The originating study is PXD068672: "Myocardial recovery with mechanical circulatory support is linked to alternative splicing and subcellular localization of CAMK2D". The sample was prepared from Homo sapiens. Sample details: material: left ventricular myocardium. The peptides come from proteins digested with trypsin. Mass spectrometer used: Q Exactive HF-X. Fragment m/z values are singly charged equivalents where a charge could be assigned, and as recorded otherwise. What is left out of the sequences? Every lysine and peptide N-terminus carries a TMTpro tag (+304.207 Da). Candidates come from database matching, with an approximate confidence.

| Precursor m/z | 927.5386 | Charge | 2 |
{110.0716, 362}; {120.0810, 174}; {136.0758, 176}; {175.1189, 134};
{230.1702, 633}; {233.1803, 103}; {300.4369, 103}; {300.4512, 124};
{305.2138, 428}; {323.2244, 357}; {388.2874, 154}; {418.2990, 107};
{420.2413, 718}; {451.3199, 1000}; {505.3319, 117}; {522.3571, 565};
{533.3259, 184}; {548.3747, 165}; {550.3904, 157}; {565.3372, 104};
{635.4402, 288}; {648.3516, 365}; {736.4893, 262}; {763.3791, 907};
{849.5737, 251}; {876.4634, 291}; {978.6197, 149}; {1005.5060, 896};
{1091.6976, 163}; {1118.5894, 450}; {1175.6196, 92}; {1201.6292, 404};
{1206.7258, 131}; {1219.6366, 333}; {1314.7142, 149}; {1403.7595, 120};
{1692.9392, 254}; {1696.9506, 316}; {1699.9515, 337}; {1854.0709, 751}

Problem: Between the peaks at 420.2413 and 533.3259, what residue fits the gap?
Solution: The match is leucine or isoleucine (L/I): gap 113.0846, residue mass 113.0841.

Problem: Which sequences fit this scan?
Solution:
- DIDDLELTLAK - 0.99

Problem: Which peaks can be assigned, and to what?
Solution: tag ion at 305.2138 | b1 at 420.2413 | y1 at 451.3199 | a2 at 505.3319 | y2 at 522.3571 | b2 at 533.3259 | y3 at 635.4402 | b3 at 648.3516 | y4 at 736.4893 | b4 at 763.3791 | y5 at 849.5737 | b5 at 876.4634 | y6 at 978.6197 | b6 at 1005.5060 | y7 at 1091.6976 | b7 at 1118.5894 | b8-H2O at 1201.6292 | y8 at 1206.7258 | b8 at 1219.6366 | b9-H2O at 1314.7142 | b10 at 1403.7595 | parent at 1854.0709